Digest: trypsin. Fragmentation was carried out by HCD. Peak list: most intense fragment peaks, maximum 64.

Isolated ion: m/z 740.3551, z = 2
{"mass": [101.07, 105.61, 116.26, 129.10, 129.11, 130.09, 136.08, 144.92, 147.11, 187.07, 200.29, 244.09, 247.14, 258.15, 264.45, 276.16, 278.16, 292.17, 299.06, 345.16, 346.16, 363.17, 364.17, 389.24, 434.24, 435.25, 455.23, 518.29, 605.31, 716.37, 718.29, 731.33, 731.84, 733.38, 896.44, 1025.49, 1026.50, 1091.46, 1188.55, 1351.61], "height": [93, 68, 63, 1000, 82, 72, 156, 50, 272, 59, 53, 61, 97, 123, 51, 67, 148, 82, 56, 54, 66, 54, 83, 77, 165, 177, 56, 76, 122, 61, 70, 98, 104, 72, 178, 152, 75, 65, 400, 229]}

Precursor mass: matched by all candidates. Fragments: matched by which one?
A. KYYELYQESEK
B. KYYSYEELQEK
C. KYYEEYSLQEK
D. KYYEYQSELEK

D
b and y ions matched: 8 for A, 7 for B, 8 for C and 12 for D.

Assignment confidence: high
Fragment assignments: 129.10 = y1-H2O, 1188.55 = y9, 147.11 = y1, 1351.61 = y10, 896.44 = y7, 136.08 = immonium Y, 1025.49 = y8, 258.15 = y2-H2O, 605.31 = y5, 731.84 = precursor-NH3²⁺, 101.07 = immonium Q, 292.17 = b2, 389.24 = y3, 518.29 = y4, 130.09 = y1-NH3, 733.38 = y6, 276.16 = y2, 455.23 = b3